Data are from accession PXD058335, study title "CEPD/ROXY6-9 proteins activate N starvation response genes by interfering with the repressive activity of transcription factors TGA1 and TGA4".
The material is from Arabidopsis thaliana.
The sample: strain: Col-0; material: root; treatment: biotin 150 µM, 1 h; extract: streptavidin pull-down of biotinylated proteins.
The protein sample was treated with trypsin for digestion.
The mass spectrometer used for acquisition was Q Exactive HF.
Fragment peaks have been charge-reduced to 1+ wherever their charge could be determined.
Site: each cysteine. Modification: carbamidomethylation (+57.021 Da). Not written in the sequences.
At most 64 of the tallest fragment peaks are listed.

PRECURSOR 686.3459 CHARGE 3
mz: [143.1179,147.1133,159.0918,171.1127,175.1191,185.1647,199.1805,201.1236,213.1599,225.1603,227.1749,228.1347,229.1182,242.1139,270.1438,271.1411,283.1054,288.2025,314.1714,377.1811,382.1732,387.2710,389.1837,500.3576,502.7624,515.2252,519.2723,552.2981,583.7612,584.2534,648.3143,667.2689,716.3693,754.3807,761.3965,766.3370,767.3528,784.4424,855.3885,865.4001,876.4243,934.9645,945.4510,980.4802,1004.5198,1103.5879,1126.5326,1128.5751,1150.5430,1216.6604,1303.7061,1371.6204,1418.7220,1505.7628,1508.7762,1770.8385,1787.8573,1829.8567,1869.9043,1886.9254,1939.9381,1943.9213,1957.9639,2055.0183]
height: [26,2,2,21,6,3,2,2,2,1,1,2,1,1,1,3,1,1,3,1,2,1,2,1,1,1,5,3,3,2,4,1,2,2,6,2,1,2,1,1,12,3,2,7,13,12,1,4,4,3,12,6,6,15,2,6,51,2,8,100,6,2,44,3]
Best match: VAVD[Dehydrated]GQSDSIVKDIENMVR
Confidence: 85%
Molecular formula: C86H145N25O31S; Error: -4.9 ppm; Neutral mass: 2056.016 Da
Labelled peaks: y1 at 175.12, y4 at 519.27, y5 at 648.31, y6 at 761.40, y7 at 876.42, y8 at 1004.52, y8++ at 502.76, y9 at 1103.59, y9++ at 552.30, y11 at 1303.71, y12 at 1418.72, y13 at 1505.76, y16 at 1787.86, y17 at 1886.93, y18 at 1957.96, b2 at 171.11, y16-NH3 at 1770.84, y17-NH3 at 1869.90, y17-H2O++ at 934.96, y18-H2O at 1939.94, a2 at 143.12, internal IV-CO at 185.16, internal SI at 201.12, internal IV at 213.16, internal DI at 229.12, internal D[Dehydrated]GQ at 283.11, internal VD[Dehydrated]GQ at 382.17